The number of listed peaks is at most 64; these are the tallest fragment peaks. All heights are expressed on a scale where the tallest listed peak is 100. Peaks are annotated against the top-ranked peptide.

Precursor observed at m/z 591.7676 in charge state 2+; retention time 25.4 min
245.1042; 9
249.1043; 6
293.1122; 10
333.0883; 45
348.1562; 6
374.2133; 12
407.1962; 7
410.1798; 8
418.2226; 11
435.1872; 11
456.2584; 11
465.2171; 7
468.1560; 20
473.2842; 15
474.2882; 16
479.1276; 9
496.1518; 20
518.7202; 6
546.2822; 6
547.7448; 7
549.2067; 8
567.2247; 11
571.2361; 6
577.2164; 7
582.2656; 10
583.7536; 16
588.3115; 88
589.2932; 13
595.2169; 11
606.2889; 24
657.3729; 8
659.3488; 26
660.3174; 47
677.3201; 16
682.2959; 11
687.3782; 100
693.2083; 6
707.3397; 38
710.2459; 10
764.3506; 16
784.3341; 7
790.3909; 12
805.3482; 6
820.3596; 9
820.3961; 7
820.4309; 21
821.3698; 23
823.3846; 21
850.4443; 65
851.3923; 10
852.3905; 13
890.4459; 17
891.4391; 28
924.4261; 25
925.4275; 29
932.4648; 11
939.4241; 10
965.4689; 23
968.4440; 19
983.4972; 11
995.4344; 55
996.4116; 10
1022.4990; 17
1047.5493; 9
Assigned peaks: y3 at 374.21; y4 at 473.28; y5 at 588.31; y6 at 687.38; y7 at 850.44; y8 at 965.47; y9 at 1022.50; b3 at 333.09; b4 at 496.15; b5 at 595.22; b6 at 710.25; y4-NH3 at 456.26; b5-H2O at 577.22; a4 at 468.16; a5 at 567.22; internal-GDYV at 435.19
Proposed sequence: C(cam)GDYVDVQAR
Certainty: 99%
Molecular formula: C48H75N15O18S; Calculated monoisotopic mass: 1181.5135 Da; Precursor error: +6.0 ppm; Bonds covered: 7 of 9; Neutral mass: 1181.521 Da; Order not fixed by the main ion series: Q8-R10

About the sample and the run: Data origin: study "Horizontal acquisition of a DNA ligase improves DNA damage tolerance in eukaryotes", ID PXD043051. Organism: Adineta vaga. Sample conditions: material: whole animal soluble protein extract. Protease for the digest: trypsin. Data were collected on timsTOF Pro.